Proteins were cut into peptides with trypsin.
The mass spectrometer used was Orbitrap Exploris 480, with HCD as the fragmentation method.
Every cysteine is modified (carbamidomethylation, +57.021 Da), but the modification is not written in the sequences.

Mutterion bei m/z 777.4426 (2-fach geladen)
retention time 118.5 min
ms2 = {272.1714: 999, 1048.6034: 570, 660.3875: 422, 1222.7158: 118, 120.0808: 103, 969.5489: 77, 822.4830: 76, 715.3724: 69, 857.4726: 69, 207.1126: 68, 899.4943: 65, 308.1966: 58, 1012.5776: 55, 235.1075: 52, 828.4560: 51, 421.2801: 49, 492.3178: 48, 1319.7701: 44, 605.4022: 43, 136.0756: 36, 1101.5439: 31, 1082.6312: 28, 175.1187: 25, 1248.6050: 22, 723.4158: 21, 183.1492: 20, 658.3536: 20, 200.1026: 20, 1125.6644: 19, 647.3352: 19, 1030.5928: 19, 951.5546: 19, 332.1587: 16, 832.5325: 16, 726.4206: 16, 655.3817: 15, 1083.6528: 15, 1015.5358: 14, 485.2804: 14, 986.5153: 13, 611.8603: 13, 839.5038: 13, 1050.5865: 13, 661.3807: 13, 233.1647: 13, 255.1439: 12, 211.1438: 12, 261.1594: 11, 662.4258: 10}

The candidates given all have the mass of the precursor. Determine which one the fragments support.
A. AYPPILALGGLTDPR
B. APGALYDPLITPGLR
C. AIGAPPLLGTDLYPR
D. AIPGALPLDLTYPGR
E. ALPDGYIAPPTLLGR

A = AYPPILALGGLTDPR. Match counts for b and y ions: 17 for A, 1 for B, 2 for C, 1 for D and 1 for E.

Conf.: firm
Fragment ions: y1 (175.1187), y2 (272.1714), y6 (658.3536), y7 (715.3724), y8 (828.4560), y9 (899.4943), y10 (1012.5776), y11 (1125.6644), y12 (1222.7158), y12 2+ (611.8603), y13 (1319.7701), y13 2+ (660.3875), b2 (235.1075), b3 (332.1587), b6 (655.3817), b7 (726.4206), b8 (839.5038), y2-NH3 (255.1439), a2 (207.1126), internal-PI-CO (183.1492), internal-PI (211.1438), internal-PPI (308.1966), internal-PPIL (421.2801), internal-PPILA (492.3178), internal-PPILAL (605.4022), Y immonium (136.0756)